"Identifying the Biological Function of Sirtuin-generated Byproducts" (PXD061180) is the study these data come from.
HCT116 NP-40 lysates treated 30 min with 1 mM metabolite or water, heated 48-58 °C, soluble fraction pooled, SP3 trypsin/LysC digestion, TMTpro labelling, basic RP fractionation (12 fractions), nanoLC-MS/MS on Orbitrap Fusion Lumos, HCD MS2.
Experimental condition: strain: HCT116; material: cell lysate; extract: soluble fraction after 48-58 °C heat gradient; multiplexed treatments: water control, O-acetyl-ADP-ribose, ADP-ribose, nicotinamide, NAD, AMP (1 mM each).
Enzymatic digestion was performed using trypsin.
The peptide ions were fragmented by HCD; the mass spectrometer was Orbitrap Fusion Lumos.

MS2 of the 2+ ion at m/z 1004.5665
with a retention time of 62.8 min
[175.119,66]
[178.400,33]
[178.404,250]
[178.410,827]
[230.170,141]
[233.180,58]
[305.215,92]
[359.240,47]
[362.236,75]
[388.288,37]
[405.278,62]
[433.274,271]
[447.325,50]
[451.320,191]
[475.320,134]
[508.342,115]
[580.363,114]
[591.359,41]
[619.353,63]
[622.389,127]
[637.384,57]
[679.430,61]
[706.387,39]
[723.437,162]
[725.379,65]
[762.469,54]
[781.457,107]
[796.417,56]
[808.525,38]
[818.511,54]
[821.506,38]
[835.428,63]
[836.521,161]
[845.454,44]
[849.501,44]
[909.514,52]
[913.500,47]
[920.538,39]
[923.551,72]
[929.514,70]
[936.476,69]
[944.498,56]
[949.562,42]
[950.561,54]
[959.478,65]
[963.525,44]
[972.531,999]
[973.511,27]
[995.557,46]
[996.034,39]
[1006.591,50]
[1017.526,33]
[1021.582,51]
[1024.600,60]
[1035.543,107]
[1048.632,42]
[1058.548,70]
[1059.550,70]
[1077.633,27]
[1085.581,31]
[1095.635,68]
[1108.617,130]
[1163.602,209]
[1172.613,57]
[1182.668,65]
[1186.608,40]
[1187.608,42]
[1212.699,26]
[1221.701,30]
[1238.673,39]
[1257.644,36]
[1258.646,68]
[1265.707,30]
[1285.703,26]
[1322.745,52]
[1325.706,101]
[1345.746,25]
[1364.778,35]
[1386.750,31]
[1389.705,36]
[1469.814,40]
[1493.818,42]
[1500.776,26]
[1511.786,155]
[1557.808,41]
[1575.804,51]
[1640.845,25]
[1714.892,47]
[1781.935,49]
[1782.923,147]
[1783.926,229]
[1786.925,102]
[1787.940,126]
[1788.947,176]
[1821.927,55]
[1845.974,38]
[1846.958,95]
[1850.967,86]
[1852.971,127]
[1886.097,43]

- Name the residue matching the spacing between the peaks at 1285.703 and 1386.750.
  A gap of 101.047 fits threonine (T), residue mass 101.048.

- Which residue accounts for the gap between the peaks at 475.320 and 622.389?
  With a residue mass of 147.068, phenylalanine (F) matches the gap of 147.069.

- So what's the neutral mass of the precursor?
  The expression (m/z − 1.00728) × 2 evaluates to 2007.118 Da.

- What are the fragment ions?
  y(1) +K[+304.2071] (451.320); y(2) +E (580.363); y(3) +V (679.430); y(5) +SM[+15.9949] (913.500); y(7) +TA (1085.581); y(8) +S (1172.613); y(9) +I (1285.703); y(10) +T (1386.750); b(1) +[+304.2071]-G (362.236); b(2) +I (475.320); b(3) +F (622.389); b(4) +T (723.437); b(5) +I (836.521); b(6) +S (923.551); b(7) +T (1024.600); b(8) +A (1095.635); b(9) +S (1182.668); b(12) +M[+15.9949]VE (1557.808); y(4)-CH4SO (762.469); y(5)-CH4SO (849.501); y(6)-CH4SO (920.538); y(7)-CH4SO (1021.582); y(8)-CH4SO (1108.617); y(9)-CH4SO (1221.701); y(10)-CH4SO (1322.745); y(11)-CH4SO (1469.814); b(5)-H2O (818.511); b(7)-H2O (1006.591); b(8)-H2O (1077.633); b(10)-CH4SO (1265.707); b(11)-CH4SO (1364.778); b(12)-CH4SO (1493.818); a(2) (447.325); a(5) (808.525); precursor-H2O++ (995.557); cleaved tag (305.215)

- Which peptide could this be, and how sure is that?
  [+304.2071]-GIFTISTASM[+15.9949]VEK[+304.2071] (prob. 99%)